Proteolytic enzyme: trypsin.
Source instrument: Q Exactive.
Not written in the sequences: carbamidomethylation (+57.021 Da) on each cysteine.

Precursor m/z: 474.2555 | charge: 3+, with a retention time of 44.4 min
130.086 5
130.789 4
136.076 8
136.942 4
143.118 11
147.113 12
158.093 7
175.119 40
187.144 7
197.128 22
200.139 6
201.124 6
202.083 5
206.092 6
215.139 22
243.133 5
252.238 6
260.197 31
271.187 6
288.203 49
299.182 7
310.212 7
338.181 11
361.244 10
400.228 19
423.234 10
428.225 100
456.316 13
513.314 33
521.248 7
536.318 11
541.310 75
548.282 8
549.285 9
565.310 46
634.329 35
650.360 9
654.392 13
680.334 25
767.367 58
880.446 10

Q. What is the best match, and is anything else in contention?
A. RAAEILSDNIYR
Reliability: 99%

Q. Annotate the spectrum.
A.
- imm(Y), 136.08
- y1-NH3, 158.09
- y1, 175.12
- int. LS, 201.12
- int. EI-CO, 215.14
- int. EI, 243.13
- a3, 271.19
- b3, 299.18
- y2, 338.18
- a4, 400.23
- b4, 428.23
- a5, 513.31
- b5, 541.31
- y4-NH3, 548.28
- y4, 565.31
- b6, 654.39
- y5, 680.33
- y6, 767.37
- y7, 880.45